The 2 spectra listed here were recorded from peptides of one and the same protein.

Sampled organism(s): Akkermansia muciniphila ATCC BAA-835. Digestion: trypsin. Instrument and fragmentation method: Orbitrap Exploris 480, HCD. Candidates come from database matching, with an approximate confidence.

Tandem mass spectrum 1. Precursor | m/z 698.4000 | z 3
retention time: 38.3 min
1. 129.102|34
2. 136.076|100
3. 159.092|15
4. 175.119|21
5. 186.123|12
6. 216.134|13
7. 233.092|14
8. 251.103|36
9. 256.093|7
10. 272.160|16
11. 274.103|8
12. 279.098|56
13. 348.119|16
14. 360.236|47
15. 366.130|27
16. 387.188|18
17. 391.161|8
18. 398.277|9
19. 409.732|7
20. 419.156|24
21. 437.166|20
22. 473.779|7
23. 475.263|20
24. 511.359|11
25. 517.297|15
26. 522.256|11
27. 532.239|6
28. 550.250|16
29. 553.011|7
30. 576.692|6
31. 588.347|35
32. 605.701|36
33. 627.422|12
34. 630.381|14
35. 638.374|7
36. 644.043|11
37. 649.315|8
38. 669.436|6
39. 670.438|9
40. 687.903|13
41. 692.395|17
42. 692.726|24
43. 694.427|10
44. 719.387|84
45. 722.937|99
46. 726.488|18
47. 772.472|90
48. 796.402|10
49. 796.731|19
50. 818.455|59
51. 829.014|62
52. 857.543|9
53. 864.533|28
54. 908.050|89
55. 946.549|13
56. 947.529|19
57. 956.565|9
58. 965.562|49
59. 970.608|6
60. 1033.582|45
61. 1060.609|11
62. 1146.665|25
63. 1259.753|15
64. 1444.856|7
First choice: YDSALVGKLISKVMLDGKR (firm, 99%)
Interpreted peaks: 136.076 = imm(Y); 722.937 = y13^2; 772.472 = y14^2; 908.050 = y17^2; 719.387 = y6; 829.014 = y15^2; 818.455 = y7; 279.098 = b2; 965.562 = y18^2; 360.236 = y3; 1033.582 = y9; 605.701 = y17^3; 251.103 = a2; 588.347 = y5; 864.533 = y16^2; 366.130 = b3; 1146.665 = y10; 419.156 = b4-H2O; 692.726 = p-NH3^3; 175.119 = y1; 475.263 = y4; 437.166 = b4; 947.529 = b9; 387.188 = int(DSAL); 692.395 = p-H2O^3; 272.160 = int(SAL); 348.119 = b3-H2O; 550.250 = b5; 517.297 = y9^2; 1259.753 = y11; 630.381 = y11^2; 946.549 = y8; 687.903 = b13^2; 216.134 = int(SK); 186.123 = int(GK); 522.256 = a5; 644.043 = y18^3; 1060.609 = b10; 694.427 = y12^2; 398.277 = int(LVGK); 956.565 = y18-H2O^2; 649.315 = b6; 274.103 = int(DSA); 256.093 = int(DSA-H2O); 1444.856 = y13; 409.732 = y7^2; 473.779 = y8^2; 638.374 = b12^2; 576.692 = y16^3; 532.239 = b5-H2O

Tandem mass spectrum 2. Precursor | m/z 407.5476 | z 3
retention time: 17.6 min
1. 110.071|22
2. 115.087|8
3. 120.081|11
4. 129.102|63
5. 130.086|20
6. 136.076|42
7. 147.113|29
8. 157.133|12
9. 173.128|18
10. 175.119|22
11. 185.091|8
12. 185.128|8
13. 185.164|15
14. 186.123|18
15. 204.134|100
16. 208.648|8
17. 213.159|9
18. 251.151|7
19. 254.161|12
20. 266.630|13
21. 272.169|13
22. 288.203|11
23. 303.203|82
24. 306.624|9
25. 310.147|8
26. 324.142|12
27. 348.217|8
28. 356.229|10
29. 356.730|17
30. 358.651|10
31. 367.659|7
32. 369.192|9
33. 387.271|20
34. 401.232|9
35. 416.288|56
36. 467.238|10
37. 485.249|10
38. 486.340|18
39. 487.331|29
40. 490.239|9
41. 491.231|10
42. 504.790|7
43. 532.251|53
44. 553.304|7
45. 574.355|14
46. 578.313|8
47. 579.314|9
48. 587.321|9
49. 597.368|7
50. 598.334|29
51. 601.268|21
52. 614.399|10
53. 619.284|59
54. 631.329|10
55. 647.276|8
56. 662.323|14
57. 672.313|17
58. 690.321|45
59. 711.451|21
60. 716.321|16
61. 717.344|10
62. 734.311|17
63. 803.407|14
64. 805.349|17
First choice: DPRYDSALVGK (firm, 99%)
Interpreted peaks: 204.134 = y2; 303.203 = y3; 129.102 = y1-H2O; 619.284 = a5; 416.288 = y4; 532.251 = b4; 690.321 = int(PRYDSA); 136.076 = imm(Y); 147.113 = y1; 130.086 = y1-NH3; 186.123 = y2-H2O; 805.349 = b7; 734.311 = b6; 185.164 = int(LV-CO); 574.355 = y6; 266.630 = b4^2; 254.161 = int(PR); 157.133 = int(AL-CO); 324.142 = b5^2; 358.651 = b6-H2O^2; 213.159 = int(LV); 369.192 = b3; 647.276 = b5; 185.091 = a2; 185.128 = int(AL); 208.648 = y4^2; 367.659 = b6^2; 553.304 = y10^2
Likely interfering peptide: QELHPQVVIR, 3+, precursor 406.90. Ions: 175.119 = y1; 288.203 = y2; 387.271 = y3; 486.340 = y4; 614.399 = y5; 711.451 = y6

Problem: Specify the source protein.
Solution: Small ribosomal subunit protein uS7 (rpsG, B2UMU3).

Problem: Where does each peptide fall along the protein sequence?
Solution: DPRYDSALVGK (15-25), YDSALVGKLISKVMLDGKR (18-36).

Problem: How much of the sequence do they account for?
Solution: Coverage by residue: 22 of 157 (14%).